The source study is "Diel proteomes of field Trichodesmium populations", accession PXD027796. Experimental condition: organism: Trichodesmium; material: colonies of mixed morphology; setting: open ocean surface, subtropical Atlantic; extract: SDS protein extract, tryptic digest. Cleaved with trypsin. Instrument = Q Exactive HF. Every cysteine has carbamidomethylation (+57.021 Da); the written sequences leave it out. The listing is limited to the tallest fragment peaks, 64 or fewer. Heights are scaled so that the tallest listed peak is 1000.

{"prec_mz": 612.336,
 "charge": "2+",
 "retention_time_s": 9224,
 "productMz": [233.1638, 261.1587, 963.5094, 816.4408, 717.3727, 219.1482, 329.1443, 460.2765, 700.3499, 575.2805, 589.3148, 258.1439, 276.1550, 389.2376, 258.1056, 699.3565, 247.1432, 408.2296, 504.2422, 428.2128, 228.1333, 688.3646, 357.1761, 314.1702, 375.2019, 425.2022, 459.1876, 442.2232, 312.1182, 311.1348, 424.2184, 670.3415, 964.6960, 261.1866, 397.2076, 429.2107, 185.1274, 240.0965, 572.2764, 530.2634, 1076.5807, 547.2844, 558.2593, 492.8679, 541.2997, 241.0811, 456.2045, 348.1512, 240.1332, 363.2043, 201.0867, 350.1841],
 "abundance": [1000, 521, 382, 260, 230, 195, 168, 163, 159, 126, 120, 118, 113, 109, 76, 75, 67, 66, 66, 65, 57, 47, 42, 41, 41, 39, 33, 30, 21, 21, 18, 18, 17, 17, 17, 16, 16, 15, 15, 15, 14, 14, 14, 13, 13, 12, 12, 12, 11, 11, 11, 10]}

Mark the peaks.
276.1550 (y2 +EK) | 389.2376 (y3 +I) | 460.2765 (y4 +A) | 589.3148 (y5 +E) | 717.3727 (y6 +Q) | 816.4408 (y7 +V) | 963.5094 (y8 +F) | 1076.5807 (y9 +L) | 261.1587 (b2 +FL) | 408.2296 (b3 +F) | 258.1439 (y2-H2O) | 699.3565 (y6-H2O) | 700.3499 (y6-NH3) | 350.1841 (y6-H2O^2+) | 233.1638 (a2) | 185.1274 (int. AI) | 201.0867 (int. EA) | 219.1482 (int. FV-CO) | 228.1333 (int. VQ) | 240.0965 (int. QE-H2O) | 247.1432 (int. FV) | 258.1056 (int. QE) | 311.1348 (int. QEA-H2O) | 314.1702 (int. EAI) | 329.1443 (int. QEA) | 357.1761 (int. VQE) | 375.2019 (int. FVQ) | 428.2128 (int. VQEA) | 504.2422 (int. FVQE)

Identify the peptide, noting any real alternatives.
FLFVQEAIEK 0.99

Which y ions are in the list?
y2, y3, y4, y5, y6, y7, y8 and y9.

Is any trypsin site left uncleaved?
Missed cleavages: none.

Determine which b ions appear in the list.
b2 and b3.

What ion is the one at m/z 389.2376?
At m/z 389.2376 the ion is y3, which denotes the last 3 residues (IEK), charge 1+.